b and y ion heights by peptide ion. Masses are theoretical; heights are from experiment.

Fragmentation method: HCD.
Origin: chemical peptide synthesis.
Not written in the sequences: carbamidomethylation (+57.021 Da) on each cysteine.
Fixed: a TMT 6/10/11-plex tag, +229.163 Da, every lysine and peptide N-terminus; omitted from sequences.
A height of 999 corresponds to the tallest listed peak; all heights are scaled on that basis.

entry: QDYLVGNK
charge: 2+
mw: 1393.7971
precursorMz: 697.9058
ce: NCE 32
mz_array: [358.229, 376.276, 473.256, 490.319, 547.340, 636.319, 646.409, 749.403, 759.493, 848.472, 905.493, 922.556, 1037.583]
intensity_array: [400, 290, 999, 160, 919, 370, 450, 500, 310, 509, 120, 609, 410]
ann: ["b1", "y1", "b2", "y2", "y3", "b3", "y4", "b4", "y5", "b5", "b6", "y6", "y7"]

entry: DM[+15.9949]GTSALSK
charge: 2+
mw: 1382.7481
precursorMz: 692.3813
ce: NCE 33
mz_array: [345.197, 376.276, 463.308, 734.461]
intensity_array: [999, 500, 999, 500]
ann: ["b1", "y1", "y2", "y5"]

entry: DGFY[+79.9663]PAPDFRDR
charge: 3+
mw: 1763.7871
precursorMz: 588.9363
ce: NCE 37
mz_array: [175.119, 223.627, 290.146, 297.161, 345.197, 354.675, 402.219, 403.201, 438.720, 487.246, 549.287, 593.315, 608.761, 708.342, 710.806, 738.332, 792.317, 795.845, 889.369, 960.407, 973.485, 1172.486]
intensity_array: [230, 10, 50, 999, 170, 30, 60, 679, 20, 180, 360, 40, 20, 10, 50, 20, 310, 40, 30, 100, 10, 50]
ann: ["y1", "y3^2", "y2", "y4^2", "b1", "y5^2", "b2", "y6^2", "y7^2", "y8^2", "b3", "y4", "y9^2", "y5", "y11^2", "b10^2", "b4", "b11^2", "b5", "b6", "y8", "b8"]

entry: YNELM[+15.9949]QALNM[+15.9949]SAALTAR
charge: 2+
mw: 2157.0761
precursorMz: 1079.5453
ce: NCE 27
mz_array: [175.119, 393.234, 636.319, 749.403]
intensity_array: [999, 999, 999, 999]
ann: ["y1", "b1", "b3", "b4"]

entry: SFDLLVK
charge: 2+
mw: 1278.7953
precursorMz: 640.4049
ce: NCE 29
mz_array: [317.202, 376.276, 464.271, 475.344, 579.298, 588.428, 692.382, 701.512, 805.466, 816.539, 904.534, 963.608]
intensity_array: [170, 410, 90, 270, 999, 190, 210, 839, 300, 140, 310, 160]
ann: ["b1", "y1", "b2", "y2", "b3", "y3", "b4", "y4", "b5", "y5", "b6", "y6"]

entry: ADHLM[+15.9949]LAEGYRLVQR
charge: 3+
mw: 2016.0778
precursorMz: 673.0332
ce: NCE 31
mz_array: [175.119, 407.210, 416.234, 446.262, 553.293, 666.377, 801.433, 921.990]
intensity_array: [749, 500, 749, 999, 250, 250, 500, 500]
ann: ["y1", "b5^2", "b2", "y7^2", "b3", "b4", "y13^2", "b14^2"]

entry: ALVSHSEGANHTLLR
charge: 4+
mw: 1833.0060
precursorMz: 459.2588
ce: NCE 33
mz_array: [175.119, 288.203, 301.207, 320.200, 369.229, 401.287, 412.741, 414.291, 441.251, 444.900, 477.266, 502.335, 505.773, 513.360, 541.296, 549.289, 598.317, 600.392, 639.394, 666.847, 753.437, 824.483, 881.495]
intensity_array: [999, 257, 342, 114, 171, 371, 228, 799, 86, 57, 114, 571, 314, 571, 228, 86, 314, 628, 143, 86, 57, 57, 86]
ann: ["y1", "y2", "b1", "y5^2", "b5^2", "y3", "y7^2", "b2", "y8^2", "b11^3", "b7^2", "y4", "y9^2", "b3", "b9^2", "y10^2", "b10^2", "b4", "y5", "b11^2", "y6", "b6", "y8"]

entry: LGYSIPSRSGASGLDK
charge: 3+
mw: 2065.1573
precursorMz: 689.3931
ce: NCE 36
mz_array: [302.697, 343.254, 374.724, 376.276, 400.276, 491.303, 552.324, 560.320, 563.339, 595.840, 603.836, 604.387, 624.351, 650.371, 652.362, 659.869, 661.408, 703.385, 708.904, 731.896, 748.440, 752.420, 763.455, 788.438, 819.477, 833.952, 845.952, 860.508, 862.462, 876.499, 947.540, 963.531, 1303.717, 1503.833, 1690.896]
intensity_array: [10, 400, 10, 999, 190, 250, 170, 50, 220, 20, 20, 90, 30, 569, 280, 30, 250, 40, 70, 30, 260, 130, 639, 50, 90, 90, 609, 10, 549, 150, 290, 250, 60, 10, 10]
ann: ["y3^2", "b1", "y5^2", "y1", "b2", "y2", "b8^2", "y9^2", "b3", "b9^2", "y10^2", "y3", "b10^2", "b4", "y11^2", "b11^2", "y4", "b12^2", "y12^2", "b13^2", "y5", "y13^2", "b5", "b14^2", "y6", "y14^2", "b15^2", "b6", "y15^2", "y7", "b7", "y8", "y11", "y13", "b15"]